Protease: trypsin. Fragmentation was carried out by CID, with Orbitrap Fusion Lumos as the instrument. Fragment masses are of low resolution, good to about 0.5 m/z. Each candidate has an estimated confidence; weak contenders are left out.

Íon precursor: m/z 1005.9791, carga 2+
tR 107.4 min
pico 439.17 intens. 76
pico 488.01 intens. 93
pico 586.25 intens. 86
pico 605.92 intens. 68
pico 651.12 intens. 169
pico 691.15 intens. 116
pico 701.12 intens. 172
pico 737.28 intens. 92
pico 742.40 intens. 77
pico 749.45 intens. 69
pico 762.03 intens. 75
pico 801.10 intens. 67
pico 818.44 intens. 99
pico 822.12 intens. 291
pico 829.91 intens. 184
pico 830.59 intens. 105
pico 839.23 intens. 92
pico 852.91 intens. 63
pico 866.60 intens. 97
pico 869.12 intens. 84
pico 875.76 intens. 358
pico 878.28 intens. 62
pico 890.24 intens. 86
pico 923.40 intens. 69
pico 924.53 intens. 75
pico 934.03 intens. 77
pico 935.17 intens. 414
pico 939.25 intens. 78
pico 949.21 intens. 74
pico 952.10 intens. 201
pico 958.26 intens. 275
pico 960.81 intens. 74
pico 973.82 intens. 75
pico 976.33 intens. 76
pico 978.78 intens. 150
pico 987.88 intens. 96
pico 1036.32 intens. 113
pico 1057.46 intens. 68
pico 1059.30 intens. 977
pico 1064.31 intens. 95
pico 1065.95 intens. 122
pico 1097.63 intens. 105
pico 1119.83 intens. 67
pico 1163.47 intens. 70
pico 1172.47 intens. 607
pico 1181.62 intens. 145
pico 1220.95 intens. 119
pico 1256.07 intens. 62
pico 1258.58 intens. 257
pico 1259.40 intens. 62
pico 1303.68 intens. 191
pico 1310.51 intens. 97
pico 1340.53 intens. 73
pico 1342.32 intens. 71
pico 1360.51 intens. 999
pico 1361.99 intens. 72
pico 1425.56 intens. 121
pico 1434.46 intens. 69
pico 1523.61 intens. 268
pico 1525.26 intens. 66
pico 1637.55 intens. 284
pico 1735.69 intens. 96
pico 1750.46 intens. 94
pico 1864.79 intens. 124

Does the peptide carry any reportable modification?
No, nothing to report.

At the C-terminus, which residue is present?
Lysine, written K.

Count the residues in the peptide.
Residues: 16.

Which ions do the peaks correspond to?
1360.51 is y(11)+; 1059.30 is y(8)+; 1172.47 is y(9)+; 875.76 is y(14)++; 822.12 is b(7)-NH3+; 1637.55 is y(13)+; 958.26 is y(7)+; 1523.61 is y(12)+; 1303.68 is y(10)+; 701.12 is y(5)+; 651.12 is b(5)+; 1181.62 is b(10)+; 1864.79 is b(15)+; 1425.56 is b(12)+; 691.15 is b(6)-NH3+; 1036.32 is b(9)-NH3+; 1310.51 is b(11)+; 1735.69 is b(14)+; 1750.46 is y(14)+; 488.01 is b(4)+; 839.23 is b(7)+; 586.25 is y(4)+; 439.17 is y(3)+; 924.53 is a(8)+; 949.21 is y(15)++; 1342.32 is y(11)-H2O+; 1163.47 is b(10)-H2O+

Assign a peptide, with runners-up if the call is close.
1. IFINYGMLTQEDFYEK (99%)

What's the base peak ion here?
m/z 1360.51 is due to y(11)+, that is, the last 11 residues (GMLTQEDFYEK), charge 1+.

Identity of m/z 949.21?
The peak at m/z 949.21 belongs to y(15)++, i.e. the last 15 residues (FINYGMLTQEDFYEK), charge 2+.

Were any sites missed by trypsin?
No missed sites.